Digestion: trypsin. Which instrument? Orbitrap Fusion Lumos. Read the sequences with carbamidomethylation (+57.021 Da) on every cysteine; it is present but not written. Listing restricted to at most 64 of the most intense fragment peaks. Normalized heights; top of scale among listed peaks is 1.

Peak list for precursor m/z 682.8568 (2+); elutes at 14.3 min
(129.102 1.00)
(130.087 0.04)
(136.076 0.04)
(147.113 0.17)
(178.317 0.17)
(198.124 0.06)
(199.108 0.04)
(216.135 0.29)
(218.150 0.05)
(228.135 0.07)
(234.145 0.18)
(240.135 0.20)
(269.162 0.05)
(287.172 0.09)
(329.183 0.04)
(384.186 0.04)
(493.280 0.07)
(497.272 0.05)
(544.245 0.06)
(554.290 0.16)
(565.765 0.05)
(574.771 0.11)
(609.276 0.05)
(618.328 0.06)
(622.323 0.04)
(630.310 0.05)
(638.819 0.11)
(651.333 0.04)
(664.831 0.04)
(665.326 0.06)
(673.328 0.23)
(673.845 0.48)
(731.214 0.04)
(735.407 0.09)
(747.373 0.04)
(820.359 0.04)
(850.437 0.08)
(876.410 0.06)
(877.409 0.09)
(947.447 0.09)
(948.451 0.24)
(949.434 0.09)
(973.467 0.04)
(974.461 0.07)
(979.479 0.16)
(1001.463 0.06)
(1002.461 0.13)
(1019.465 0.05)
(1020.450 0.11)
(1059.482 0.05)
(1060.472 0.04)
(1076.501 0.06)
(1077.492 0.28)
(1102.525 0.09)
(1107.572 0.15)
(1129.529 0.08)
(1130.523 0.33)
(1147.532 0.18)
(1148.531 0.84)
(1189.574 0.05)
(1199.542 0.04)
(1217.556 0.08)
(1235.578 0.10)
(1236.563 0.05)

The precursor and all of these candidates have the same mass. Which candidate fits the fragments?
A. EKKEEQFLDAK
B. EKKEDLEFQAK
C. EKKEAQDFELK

Candidate B.

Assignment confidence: 99%
What each peak is:
ion	m/z
y1-H2O	129.102
y1-NH3	130.087
y1	147.113
y2	218.150
b2-H2O	240.135
y3-NH3	329.183
y4	493.280
b4-H2O	497.272
y9 2+	554.290
b9-NH3 2+	565.765
y10 2+	618.328
y5	622.323
b5	630.310
p-H2O 2+	673.845
y6	735.407
y7	850.437
y8	979.479
y9	1107.572